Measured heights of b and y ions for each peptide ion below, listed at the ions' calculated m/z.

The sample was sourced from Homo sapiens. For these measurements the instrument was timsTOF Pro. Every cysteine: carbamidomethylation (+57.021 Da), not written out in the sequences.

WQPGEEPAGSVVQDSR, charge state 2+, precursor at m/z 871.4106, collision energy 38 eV
262.151 53 y2
315.145 73 b2
377.178 39 y3
412.198 50 b3
505.237 94 y4
598.262 57 b5
604.305 47 y5
703.373 47 y6
727.305 41 b6
847.427 52 y8
1015.517 52 y10
1144.559 41 y11
1330.623 100 y13
1427.676 51 y14

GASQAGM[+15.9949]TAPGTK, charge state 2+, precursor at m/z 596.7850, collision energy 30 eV
344.156 67 b4
402.235 83 y4
473.272 85 y5
574.320 65 y6
720.298 96 b8
778.376 66 y8
849.413 100 y9
977.472 43 y10

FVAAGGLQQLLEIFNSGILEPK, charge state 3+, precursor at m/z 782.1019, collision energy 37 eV
486.292 60 y4
656.398 100 y6
743.430 92 y7
744.404 24 b8
857.473 92 y8
872.462 60 b9
985.547 23 b10
1004.541 24 y9
1117.625 47 y10
1340.757 60 b13

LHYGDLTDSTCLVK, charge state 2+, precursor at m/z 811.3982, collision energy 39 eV
251.150 100 b2
414.214 83 b3
586.262 97 b5
699.346 51 b6
707.376 48 y6
822.403 56 y7
915.421 60 b8
923.450 77 y8
1036.534 49 y9
1103.500 49 b10
1151.561 57 y10
1208.583 75 y11
1371.646 61 y12

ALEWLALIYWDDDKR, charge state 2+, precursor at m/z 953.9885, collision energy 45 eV
303.214 68 y2
500.250 82 b4
613.334 99 b5
648.295 71 y5
684.372 60 b6
834.374 42 y6
997.437 100 y7
1110.521 60 y8
1223.605 52 y9
1294.643 40 y10
1407.727 32 y11

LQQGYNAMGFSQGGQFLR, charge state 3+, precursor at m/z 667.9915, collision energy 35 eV
435.271 95 y3
563.330 46 y4
590.293 31 b5
620.352 40 y5
677.373 93 y6
704.336 47 b6
775.373 100 b7
805.432 52 y7
892.464 70 y8
963.435 28 b9
1039.532 21 y9
1096.553 27 y10
1227.594 35 y11

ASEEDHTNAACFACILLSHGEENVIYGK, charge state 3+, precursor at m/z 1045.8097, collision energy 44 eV
367.198 38 y3
669.247 67 b6
673.341 78 y12²⁺
702.778 79 b13²⁺
770.295 45 b7
782.793 100 b14²⁺
839.335 88 b15²⁺
884.338 7 b8
1008.500 39 y9
1026.412 58 b10
1092.975 63 b20²⁺
1145.559 45 y10
1232.591 41 y11
1345.675 33 y12

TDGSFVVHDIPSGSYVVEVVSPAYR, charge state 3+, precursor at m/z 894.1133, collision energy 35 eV
506.272 45 y4
510.280 48 y9²⁺
593.304 49 y5
607.272 34 b6
641.346 36 y11²⁺
656.812 65 b13²⁺
692.373 55 y6
781.860 41 b15²⁺
791.441 91 y7
805.415 41 y15²⁺
831.394 100 b16²⁺
920.484 34 y8
945.449 39 b18²⁺
958.427 27 b9
1019.552 43 y9
1037.534 47 y19²⁺
1071.510 25 b10
1088.034 58 b21²⁺
1118.620 5 y10
1253.610 35 b24²⁺
1399.649 5 b14
1562.712 38 b15

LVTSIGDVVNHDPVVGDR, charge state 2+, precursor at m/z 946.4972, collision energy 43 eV
642.357 100 y6
757.384 51 y7
894.443 48 y8
1008.486 29 y9
1250.638 36 b12
1446.759 37 b14

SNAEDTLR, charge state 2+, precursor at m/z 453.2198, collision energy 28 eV
273.119 18 b3
288.203 2 y2
389.251 26 y3
504.278 42 y4
633.320 72 y5
704.357 100 y6
818.400 33 y7

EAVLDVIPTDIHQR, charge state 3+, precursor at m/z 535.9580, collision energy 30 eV
201.087 55 b2
385.201 39 y6²⁺
433.728 83 y7²⁺
440.236 42 y3
490.270 95 y8²⁺
528.266 41 b5
553.320 25 y4
627.335 45 b6
668.347 17 y5
769.395 58 y6
866.448 100 y7
979.532 33 y8

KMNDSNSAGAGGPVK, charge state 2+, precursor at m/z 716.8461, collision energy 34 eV
374.186 50 b3
400.255 55 y4
489.213 65 b4
528.314 50 y6
585.336 77 y7
656.373 100 y8
743.405 60 y9
848.357 55 b8
857.448 49 y10
905.378 80 b9
944.480 40 y11
976.415 38 b10
1033.437 59 b11
1059.506 55 y12
1173.549 49 y13
1304.590 56 y14

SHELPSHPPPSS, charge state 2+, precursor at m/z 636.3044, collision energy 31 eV
225.098 97 b2
354.141 90 b3
467.225 50 b4
484.240 100 y5
708.331 19 y7
788.369 28 b7
805.384 58 y8
885.421 80 b8
1047.510 76 y10

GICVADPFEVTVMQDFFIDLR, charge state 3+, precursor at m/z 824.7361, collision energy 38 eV
288.203 93 y2
403.230 75 y3
430.212 83 b4
516.314 72 y4
663.382 54 y5
810.451 31 y6
925.478 100 y7
989.440 79 b9
1053.536 90 y8
1184.577 72 y9